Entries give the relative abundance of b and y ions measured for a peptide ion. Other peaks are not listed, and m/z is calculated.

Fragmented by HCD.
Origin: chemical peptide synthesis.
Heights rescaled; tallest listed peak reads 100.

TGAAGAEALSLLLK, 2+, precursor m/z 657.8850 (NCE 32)
* 230.114 100 b(3)
* 159.076 62 b(2)
* 1014.619 52 y(10)
* 886.561 31 y(8)
* 757.518 27 y(7)
* 573.397 23 y(5)
* 260.197 23 y(2)
* 1085.656 23 y(11)
* 301.151 19 b(4)
* 373.281 18 y(3)
* 686.481 17 y(6)
* 957.598 16 y(9)
* 147.113 14 y(1)
* 486.365 9 y(4)
* 429.209 8 b(6)
* 358.172 7 b(5)
* 629.289 4 b(8)
* 1156.694 3 y(12)
* 558.252 3 b(7)
* 742.373 2 b(9)
* 829.405 2 b(10)
* 543.332 1 y(11)^2
* 942.489 1 b(11)
* 1213.715 1 y(13)
* 1055.573 1 b(12)
* 578.850 1 y(12)^2

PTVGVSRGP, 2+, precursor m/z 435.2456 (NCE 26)
* 671.383 100 y(7)
* 572.315 81 y(6)
* 772.431 56 y(8)
* 199.108 27 b(2)
* 515.294 17 y(5)
* 377.714 16 b(8)^2

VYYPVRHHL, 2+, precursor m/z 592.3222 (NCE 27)
* 758.442 100 y(6)
* 461.256 71 y(7)^2
* 263.139 54 b(2)
* 921.505 45 y(7)
* 379.725 38 y(6)^2
* 915.484 30 b(7)
* 526.775 29 b(8)^2
* 542.788 19 y(8)^2
* 269.161 18 y(2)
* 426.202 10 b(3)
* 1084.569 7 y(8)
* 562.321 5 y(4)
* 778.425 5 b(6)
* 661.389 5 y(5)
* 406.220 4 y(3)

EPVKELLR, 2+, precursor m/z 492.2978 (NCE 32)
* 530.330 100 y(4)
* 658.425 74 y(5)
* 401.287 50 y(3)
* 427.777 40 y(7)^2
* 757.493 36 y(6)
* 175.119 34 y(1)
* 329.716 30 y(5)^2
* 288.203 16 y(2)
* 379.250 15 y(6)^2
* 227.103 4 b(2)
* 854.546 2 y(7)
* 809.477 2 b(7)
* 454.266 1 b(4)
* 326.171 1 b(3)
* 583.309 1 b(5)

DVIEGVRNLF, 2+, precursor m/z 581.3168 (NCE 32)
* 834.447 100 y(7)
* 705.404 85 y(6)
* 947.531 53 y(8)
* 215.103 42 b(2)
* 166.086 22 y(1)
* 549.314 16 y(4)
* 883.463 15 b(8)
* 328.187 11 b(3)
* 648.383 9 y(5)
* 996.547 8 b(9)
* 769.420 2 b(7)
* 474.269 2 y(8)^2
* 279.170 2 y(2)
* 514.251 2 b(5)
* 442.235 1 b(8)^2
* 457.229 1 b(4)

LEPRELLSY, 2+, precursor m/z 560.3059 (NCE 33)
* 877.478 100 y(7)
* 269.113 38 y(2)
* 182.081 37 y(1)
* 851.499 36 b(7)
* 243.134 20 b(2)
* 738.414 20 b(6)
* 938.531 17 b(8)
* 496.288 8 b(4)
* 625.330 5 b(5)
* 439.243 4 y(7)^2
* 1006.520 4 y(8)
* 369.711 2 b(6)^2
* 780.425 1 y(6)
* 382.197 1 y(3)
* 469.769 1 b(8)^2
* 426.253 1 b(7)^2
* 313.169 1 b(5)^2
* 248.648 1 b(4)^2

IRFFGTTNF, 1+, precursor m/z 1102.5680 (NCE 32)
* 937.489 100 b(8)
* 270.192 95 b(2)
* 417.261 29 b(3)
* 280.129 26 y(2)
* 621.351 22 b(5)
* 823.446 20 b(7)
* 686.314 20 y(6)
* 989.484 19 y(8)
* 564.329 17 b(4)
* 722.398 17 b(6)
* 833.383 17 y(7)
* 381.177 17 y(3)

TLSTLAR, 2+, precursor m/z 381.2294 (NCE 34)
* 547.320 100 y(5)
* 175.119 24 y(1)
* 215.139 16 b(2)
* 460.288 10 y(4)
* 359.240 6 y(3)
* 660.404 6 y(6)
* 246.156 6 y(2)
* 302.171 5 b(3)

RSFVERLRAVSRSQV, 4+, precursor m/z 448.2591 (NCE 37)
* 391.209 100 b(3)
* 515.630 59 b(13)^3
* 545.309 36 y(14)^3
* 576.310 35 y(5)
* 490.277 35 b(4)
* 118.086 34 y(1)
* 348.874 32 b(8)^3
* 244.140 29 b(2)
* 516.299 29 y(13)^3
* 388.214 19 b(6)^2
* 508.304 15 y(9)^2
* 675.378 15 y(6)
* 434.586 13 b(11)^3
* 467.276 11 y(12)^3
* 746.416 11 y(7)
* 444.756 8 b(7)^2

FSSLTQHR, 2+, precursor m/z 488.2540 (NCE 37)
* 175.119 100 y(1)
* 541.284 95 y(4)
* 741.400 92 y(6)
* 828.432 63 y(7)
* 654.368 35 y(5)
* 440.236 31 y(3)
* 312.178 29 y(2)
* 235.108 14 b(2)
* 271.146 11 y(4)^2
* 414.720 5 y(7)^2
* 371.204 5 y(6)^2

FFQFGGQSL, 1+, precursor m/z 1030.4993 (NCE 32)
* 423.203 100 b(3)
* 295.144 50 b(2)
* 608.304 25 y(6)
* 570.271 17 b(4)
* 347.193 11 y(3)
* 684.314 9 b(6)
* 812.373 9 b(7)
* 627.293 8 b(5)
* 736.362 7 y(7)
* 219.134 6 y(2)
* 132.102 6 y(1)